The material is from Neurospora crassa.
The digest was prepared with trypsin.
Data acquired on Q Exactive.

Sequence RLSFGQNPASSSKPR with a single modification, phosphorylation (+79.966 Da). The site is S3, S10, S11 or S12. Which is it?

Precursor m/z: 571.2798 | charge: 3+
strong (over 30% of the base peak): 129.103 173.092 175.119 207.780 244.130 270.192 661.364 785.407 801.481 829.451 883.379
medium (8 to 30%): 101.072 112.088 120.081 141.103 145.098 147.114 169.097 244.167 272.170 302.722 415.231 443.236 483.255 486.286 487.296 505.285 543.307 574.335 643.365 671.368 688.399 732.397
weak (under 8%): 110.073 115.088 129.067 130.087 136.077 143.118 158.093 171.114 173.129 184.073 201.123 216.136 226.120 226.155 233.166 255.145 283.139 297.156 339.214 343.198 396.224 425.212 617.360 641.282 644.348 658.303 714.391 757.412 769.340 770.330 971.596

The position is S3, as in RLS(+79.97)FGQNPASSSKPR. Ion(s) y6 at 661.364, y8 at 829.451 and b7 at 883.379: match for S3, no match for S10. Judged by y6 at 661.364, y8 at 829.451 and b7 at 883.379, the fit is to S3 and not to S11. The evidence from y6 at 661.364, y8 at 829.451 and b7 at 883.379 fits S3 and not S12.

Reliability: very high
Peak identities: 175.119 (y1 +R) | 272.170 (y2 +P) | 487.296 (y4 +SK) | 574.335 (y5 +S) | 661.364 (y6 +S) | 732.397 (y7 +A) | 829.451 (y8 +P) | 415.231 (y8²⁺) | 270.192 (b2 +RL) | 641.282 (b5 +S(+79.97)FG) | 769.340 (b6 +Q) | 883.379 (b7 +N) | 158.093 (y1-NH3) | 255.145 (y2-NH3) | 644.348 (y6-NH3) | 714.391 (y7-H2O) | 339.214 (b3-H3PO4) | 486.286 (b4-H3PO4) | 543.307 (b5-H3PO4) | 671.368 (b6-H3PO4) | 785.407 (b7-H3PO4) | 141.103 (int PA-CO) | 169.097 (int PA) | 216.136 (int SK) | 226.155 (int KP) | 283.139 (int NPA) | 101.072 (imm Q) | 112.088 (imm R-NH3) | 120.081 (imm F)